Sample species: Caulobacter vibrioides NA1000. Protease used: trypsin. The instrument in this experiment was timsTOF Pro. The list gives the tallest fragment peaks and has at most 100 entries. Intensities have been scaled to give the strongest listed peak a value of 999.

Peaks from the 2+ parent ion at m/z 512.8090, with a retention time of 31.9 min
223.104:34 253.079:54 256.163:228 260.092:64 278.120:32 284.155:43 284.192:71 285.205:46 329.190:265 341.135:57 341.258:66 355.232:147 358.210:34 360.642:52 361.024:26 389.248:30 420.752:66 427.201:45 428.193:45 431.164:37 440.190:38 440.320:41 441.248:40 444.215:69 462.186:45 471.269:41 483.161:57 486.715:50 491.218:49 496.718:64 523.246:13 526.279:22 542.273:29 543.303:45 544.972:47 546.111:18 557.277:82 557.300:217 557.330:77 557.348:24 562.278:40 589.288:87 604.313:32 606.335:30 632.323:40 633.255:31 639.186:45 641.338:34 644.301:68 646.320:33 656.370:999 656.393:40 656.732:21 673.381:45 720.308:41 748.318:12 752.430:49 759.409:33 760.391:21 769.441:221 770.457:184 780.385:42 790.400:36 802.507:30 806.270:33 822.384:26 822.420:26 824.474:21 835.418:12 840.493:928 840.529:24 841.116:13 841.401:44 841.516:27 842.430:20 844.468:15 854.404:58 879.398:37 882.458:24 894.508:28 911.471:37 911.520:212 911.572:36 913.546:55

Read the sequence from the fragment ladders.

The neutral mass is 1023.603 Da for the 2+ precursor at m/z 512.8090.

y-ion series, C-terminus onward, starting at 19.018 (water plus a proton):
y? 329.190: +310.172 = a stretch that the mass alone does not identify
y? 444.215: +115.025 = D
y? 557.300: +113.085 = L/I
y? 656.370: +99.070 = V
y? 769.441: +113.071 = L/I
y? 840.493: +71.052 = A
y? 911.520: +71.027 = A
MH+ exceeds the last y ion by 113.09, corresponding to L/I

These steps get as far as LAALVLD[gap 310.172], leaving the gaps open. I and L are not distinguished.

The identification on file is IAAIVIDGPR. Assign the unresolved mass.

310.172: GPR, 310.175 by calculation
Whole peptide: calculated 1023.608 Da, measured 1023.603.

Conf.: firm, 99%
Assigned peaks: 656.370 (y6) | 840.493 (y8) | 329.190 (y3) | 256.163 (b3) | 769.441 (y7) | 557.300 (y5) | 911.520 (y9) | 355.232 (internal-AAIV) | 284.192 (internal-AIV) | 444.215 (y4) | 420.752 (y8 2+) | 752.430 (y7-NH3) | 894.508 (y9-NH3)